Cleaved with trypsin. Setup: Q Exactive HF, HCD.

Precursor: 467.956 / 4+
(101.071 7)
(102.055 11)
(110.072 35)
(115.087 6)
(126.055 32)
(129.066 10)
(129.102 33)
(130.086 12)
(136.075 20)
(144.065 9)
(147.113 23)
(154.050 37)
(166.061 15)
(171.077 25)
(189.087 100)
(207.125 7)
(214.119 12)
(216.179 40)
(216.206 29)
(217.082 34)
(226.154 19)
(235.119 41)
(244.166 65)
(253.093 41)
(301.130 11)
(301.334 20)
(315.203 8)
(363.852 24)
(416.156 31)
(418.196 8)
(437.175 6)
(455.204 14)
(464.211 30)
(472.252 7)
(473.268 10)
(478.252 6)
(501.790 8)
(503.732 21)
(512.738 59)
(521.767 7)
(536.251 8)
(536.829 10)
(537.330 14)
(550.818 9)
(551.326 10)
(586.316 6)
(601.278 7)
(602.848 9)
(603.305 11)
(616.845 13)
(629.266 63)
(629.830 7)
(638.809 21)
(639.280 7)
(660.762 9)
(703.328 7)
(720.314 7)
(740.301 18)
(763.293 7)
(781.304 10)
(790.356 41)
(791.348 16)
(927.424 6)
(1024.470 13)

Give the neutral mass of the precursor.
1867.795 Da [(m/z − 1.00728) × 4].

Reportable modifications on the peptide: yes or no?
No modifications to list.

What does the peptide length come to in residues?
18 residues long.

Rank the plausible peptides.
SEGGVYHDPHSDDGTAPK, 0.99

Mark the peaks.
- 102.055: imm(E)
- 110.072: imm(H)
- 129.102: y1-18
- 130.086: y1-17
- 136.075: imm(Y)
- 147.113: y1
- 189.087: a2
- 207.125: int(PH-28)
- 214.119: int(GGV)
- 217.082: b2
- 226.154: y2-18
- 235.119: int(PH)
- 244.166: y2
- 253.093: int(HD)
- 301.130: int(YH)
- 315.203: y3
- 416.156: int(YHD)
- 437.175: int(DPHS)
- 455.204: y9-18(2+)
- 464.211: y9(2+)
- 473.268: y5
- 503.732: y10-18(2+)
- 512.738: y10(2+)
- 703.328: y7
- 720.314: y13(2+)
- 790.356: y8
- 927.424: y9
- 1024.470: y10

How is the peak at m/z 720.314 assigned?
Ion y13(2+) is the peak at m/z 720.314: the last 13 residues (YHDPHSDDGTAPK), charge 2+.